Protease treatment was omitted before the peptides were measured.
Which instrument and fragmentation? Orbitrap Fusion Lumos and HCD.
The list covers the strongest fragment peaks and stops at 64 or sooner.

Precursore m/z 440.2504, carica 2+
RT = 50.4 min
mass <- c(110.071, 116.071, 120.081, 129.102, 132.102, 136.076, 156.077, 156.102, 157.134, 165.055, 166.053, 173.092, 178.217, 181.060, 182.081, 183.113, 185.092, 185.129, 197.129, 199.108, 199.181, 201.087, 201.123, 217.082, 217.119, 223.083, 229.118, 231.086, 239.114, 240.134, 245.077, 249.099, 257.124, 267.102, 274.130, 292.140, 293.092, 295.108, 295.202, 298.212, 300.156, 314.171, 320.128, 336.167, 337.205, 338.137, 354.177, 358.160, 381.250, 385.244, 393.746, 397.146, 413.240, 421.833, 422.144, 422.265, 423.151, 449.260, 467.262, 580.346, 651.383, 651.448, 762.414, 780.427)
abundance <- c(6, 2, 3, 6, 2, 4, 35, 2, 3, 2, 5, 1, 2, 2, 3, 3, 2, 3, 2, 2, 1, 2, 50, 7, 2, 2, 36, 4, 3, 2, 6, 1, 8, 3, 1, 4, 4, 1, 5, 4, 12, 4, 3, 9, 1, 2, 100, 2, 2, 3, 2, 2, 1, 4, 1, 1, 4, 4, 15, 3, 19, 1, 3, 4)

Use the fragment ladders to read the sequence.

Charge 2+ and m/z 440.2504 put the neutral mass of the precursor at 878.486 Da.

We read the y series from the C-terminus, starting from water plus a proton (19.018):
y1 156.077: +137.059 = H
y2 257.124: +101.047 = T
y3 354.177: +97.053 = P
y4 467.262: +113.085 = L/I
y5 580.346: +113.084 = L/I
y6 651.383: +71.037 = A
y7 780.427: +129.044 = E
From the last y ion to the whole peptide (MH+): 99.07 = V

From the N-terminus, the b series, with one proton (1.007) as its origin:
b2 229.118: +228.111 = possibly D + L/I, or E + V, or M + P (order not shown)
b3 300.156: +71.038 = A
b4 413.240: +113.084 = L/I

The peptide matched here is VEALIPTH; its mass is calculated as 878.486 Da. The masses do not tell L from I, so that choice is not read from the ladders.

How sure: secure, 99%
Ion assignments: 354.177 y3; 201.123 a2; 229.118 b2; 156.077 y1; 651.383 y6; 467.262 y4; 300.156 b3; 336.167 y3-H2O; 257.124 y2; 110.071 imm. H; 780.427 y7; 314.171 internal-EAL; 298.212 internal-ALI; 239.114 y2-H2O; 185.129 internal-AL; 580.346 y5; 157.134 internal-AL-CO; 762.414 y7-H2O; 385.244 a4; 201.087 internal-EA; 199.108 internal-PT; 413.240 b4; 173.092 internal-EA-CO